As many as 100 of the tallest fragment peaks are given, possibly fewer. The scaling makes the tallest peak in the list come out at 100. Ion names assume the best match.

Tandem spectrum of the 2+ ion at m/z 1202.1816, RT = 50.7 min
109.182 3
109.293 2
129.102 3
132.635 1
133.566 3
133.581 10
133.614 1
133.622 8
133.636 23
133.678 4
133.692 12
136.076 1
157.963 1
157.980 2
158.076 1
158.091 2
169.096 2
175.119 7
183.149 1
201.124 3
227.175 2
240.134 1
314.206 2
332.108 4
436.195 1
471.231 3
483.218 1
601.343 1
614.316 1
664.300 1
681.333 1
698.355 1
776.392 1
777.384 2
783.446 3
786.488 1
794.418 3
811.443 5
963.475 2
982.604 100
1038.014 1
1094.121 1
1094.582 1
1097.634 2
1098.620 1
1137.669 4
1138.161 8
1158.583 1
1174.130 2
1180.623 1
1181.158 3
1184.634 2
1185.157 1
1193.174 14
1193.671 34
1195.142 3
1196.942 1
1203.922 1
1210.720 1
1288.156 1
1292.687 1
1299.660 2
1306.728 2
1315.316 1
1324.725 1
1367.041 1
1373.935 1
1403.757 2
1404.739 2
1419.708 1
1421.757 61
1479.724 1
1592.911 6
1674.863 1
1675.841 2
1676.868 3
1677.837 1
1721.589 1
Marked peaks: {"982.60": "y10", "1421.76": "b12", "1193.67": "parent-NH3²⁺", "1193.17": "parent-H2O²⁺", "1138.16": "y21²⁺ M+1", "175.12": "y1", "1592.91": "y15", "811.44": "b7", "1137.67": "y21²⁺", "201.12": "int. LS", "794.42": "b7-NH3", "471.23": "b4", "783.45": "a7", "314.21": "int. LSL", "1306.73": "b11", "1404.74": "b12-NH3", "158.09": "y1-NH3", "1403.76": "b12-H2O", "1097.63": "y11", "698.36": "b6", "786.49": "y8", "681.33": "b6-NH3", "1094.58": "b9", "1210.72": "y12"}
Sequences that fit:
1. EANRLNIPWVLDPVAVGALSLR - 90%
Modified residues: none
Calculated mass: 2402.3434 Da
Precursor mass error: +2.2 ppm
Share of listed intensity explained: 66%
Bonds covered: 10 of 21
Protein's organism: Akkermansia muciniphila
Precursor neutral mass: 2402.349 Da

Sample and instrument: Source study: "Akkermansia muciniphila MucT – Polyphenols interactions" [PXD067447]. The sample material stems from Akkermansia muciniphila ATCC BAA-835. Digestion enzyme: trypsin. Fragmentation by HCD; spectra measured on Orbitrap Exploris 480.